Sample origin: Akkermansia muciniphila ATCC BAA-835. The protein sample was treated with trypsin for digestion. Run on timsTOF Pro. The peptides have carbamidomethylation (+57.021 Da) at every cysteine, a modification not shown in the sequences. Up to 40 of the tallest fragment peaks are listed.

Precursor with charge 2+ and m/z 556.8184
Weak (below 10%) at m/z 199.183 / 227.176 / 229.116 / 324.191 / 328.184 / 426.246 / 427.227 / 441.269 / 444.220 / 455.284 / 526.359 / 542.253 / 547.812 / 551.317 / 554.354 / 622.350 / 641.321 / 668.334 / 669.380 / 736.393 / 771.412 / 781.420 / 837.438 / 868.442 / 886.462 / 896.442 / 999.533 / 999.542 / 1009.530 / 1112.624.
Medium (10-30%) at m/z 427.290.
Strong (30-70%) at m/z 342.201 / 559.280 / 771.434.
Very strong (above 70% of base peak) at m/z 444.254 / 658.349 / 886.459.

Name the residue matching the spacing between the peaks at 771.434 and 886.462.
The spacing of 115.028 matches aspartate (D), whose residue mass is 115.027.

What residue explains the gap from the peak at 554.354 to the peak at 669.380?
Difference 115.026, in line with aspartate (D) (residue mass 115.027).

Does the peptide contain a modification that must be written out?
No modifications to list.

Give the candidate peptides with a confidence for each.
1. LLDIVDPTAR, probability 99%

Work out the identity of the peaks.
199.183 a2; 227.176 b2; 229.116 internal LD; 324.191 b3-H2O; 328.184 internal DIV; 342.201 b3; 426.246 y4-H2O; 427.227 y4-NH3; 427.290 a4; 441.269 internal LDIV; 444.254 y4; 455.284 b4; 526.359 a5; 542.253 y5-NH3; 547.812 precursor-H2O²⁺; 554.354 b5; 559.280 y5; 641.321 y6-NH3; 658.349 y6; 669.380 b6; 771.434 y7; 868.442 y8-H2O; 886.462 y8; 999.542 y9; 1112.624 precursor

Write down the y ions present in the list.
y4, y5, y6, y7, y8 and y9.

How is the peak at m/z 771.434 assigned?
Identity of m/z 771.434: y7 - the last 7 residues (IVDPTAR), charge 1+.

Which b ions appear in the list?
b2, b3, b4, b5 and b6.

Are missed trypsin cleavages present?
Missed cleavages: none.